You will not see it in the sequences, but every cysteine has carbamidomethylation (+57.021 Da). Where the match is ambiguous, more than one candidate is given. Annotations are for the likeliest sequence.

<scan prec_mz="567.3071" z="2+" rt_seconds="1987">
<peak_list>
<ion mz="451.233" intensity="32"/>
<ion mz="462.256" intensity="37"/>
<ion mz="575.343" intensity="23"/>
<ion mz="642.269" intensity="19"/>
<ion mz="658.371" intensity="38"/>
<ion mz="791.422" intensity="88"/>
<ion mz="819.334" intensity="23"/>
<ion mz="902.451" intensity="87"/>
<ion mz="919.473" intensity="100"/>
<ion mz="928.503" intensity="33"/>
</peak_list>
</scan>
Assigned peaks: 462.256 = y4; 575.343 = y5; 791.422 = y7; 919.473 = y8; 902.451 = y8-NH3; 451.233 = y8-H2O++
Top candidate: TIQSEISDLK [90%]
Mods: none; Theoretical neutral mass: 1132.5976 Da; Mass error: +1.8 ppm; Backbone bonds with an ion: 4 of 9; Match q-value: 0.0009; Observed mass: 1132.600 Da; Order taken from the database: T1-I2, S4-E5, S7-K10

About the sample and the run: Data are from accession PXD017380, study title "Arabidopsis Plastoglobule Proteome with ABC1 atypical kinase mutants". Sample: Arabidopsis thaliana. Peptides were generated by digestion with trypsin. Source instrument: Q Exactive.